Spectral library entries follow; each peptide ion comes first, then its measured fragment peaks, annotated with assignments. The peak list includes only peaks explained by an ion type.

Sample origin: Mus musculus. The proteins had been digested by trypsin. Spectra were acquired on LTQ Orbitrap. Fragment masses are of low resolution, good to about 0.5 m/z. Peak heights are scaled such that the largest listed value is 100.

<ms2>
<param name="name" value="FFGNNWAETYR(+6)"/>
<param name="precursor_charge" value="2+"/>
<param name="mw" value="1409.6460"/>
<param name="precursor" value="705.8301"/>
<mzs>267.17 295.17 344.31 445.30 563.23 574.20 632.36 645.39 646.42 697.17 749.39 814.40 820.44 831.63 945.70 949.42 1049.58 1059.55 1099.48 1116.49</mzs>
<intensities>11 8 11 31 17 49 9 86 45 88 30 7 12 38 18 10 7 9 7 100</intensities>
<ann>"a2+" "b2+" "y2+" "y3+" "b5-NH3+" "y4+" "y10++" "y5+" "y5+ 13C" "parent-H2O++" "b6-NH3+" "y6-NH3+" "b7-NH3+" "y6+" "y7+" "b8-NH3+" "b9-H2O+" "y8+" "y9-NH3+" "y9+"</ann>
</ms2>
How sure: secure

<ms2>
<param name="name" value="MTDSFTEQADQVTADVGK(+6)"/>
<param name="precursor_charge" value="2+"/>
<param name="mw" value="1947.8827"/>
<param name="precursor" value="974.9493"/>
<mzs>309.31 424.35 435.25 495.42 582.43 596.41 597.44 695.47 696.43 794.32 806.56 812.48 823.53 922.30 938.48 939.55 940.49 1009.46 1010.51 1011.42 1119.59 1120.55 1126.41 1137.56 1254.50 1266.66 1267.76 1335.60 1353.60 1354.73 1367.61 1368.77 1436.63 1454.57 1455.56 1507.66 1514.80 1525.58 1526.74 1640.66 1721.77 1722.88 1739.78 1740.70</mzs>
<intensities>20 38 13 29 17 100 17 39 18 33 15 14 37 38 82 23 32 89 19 14 14 30 21 72 18 32 14 39 68 18 92 25 19 22 17 26 16 37 22 37 25 19 64 49</intensities>
<ann>"y3+" "y4+" "b4+" "y5+" "b5+" "y6+" "y6+ 13C" "y7+" "y7+ 13C" "b7-H2O+" "y8-NH3+" "b7+" "y8+" "b8-H2O+" "y9+" "y9+ 13C" "b8+" "y10+" "y10+ 13C" "b9+" "y11-H2O+" "y11-NH3+" "b10+" "y11+" "b11+" "y12+" "y12+ 13C" "b12-H2O+" "b12+" "b12+ 13C" "y13+" "y13+ 13C" "b13-H2O+" "b13+" "b13+ 13C" "b14-H2O+" "y14+" "b14+" "b14+ 13C" "b15+" "b16-H2O+" "b16-H2O+ 13C" "b16+" "b16+ 13C"</ann>
</ms2>
How sure: secure

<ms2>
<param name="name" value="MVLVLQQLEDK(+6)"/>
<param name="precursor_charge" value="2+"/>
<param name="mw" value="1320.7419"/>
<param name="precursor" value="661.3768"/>
<mzs>203.13 231.10 268.28 344.10 379.21 397.31 443.27 510.33 528.34 546.49 556.43 638.52 639.41 652.09 684.28 749.29 766.56 812.39 879.50 925.41 978.56 1054.47 1091.57 1169.61</mzs>
<intensities>8 19 13 28 21 30 22 23 7 36 31 37 14 99 20 16 75 21 100 62 74 36 85 16</intensities>
<ann>"a2+" "b2+" "y2+" "b3+" "y3-H2O+" "y3+" "b4+" "y4+" "a5+" "y9++" "b5+" "y5+" "y5+ 13C" "parent-H2O++" "b6+" "y6-NH3+" "y6+" "b7+" "y7+" "b8+" "y8+" "b9+" "y9+" "b10+"</ann>
</ms2>
How sure: secure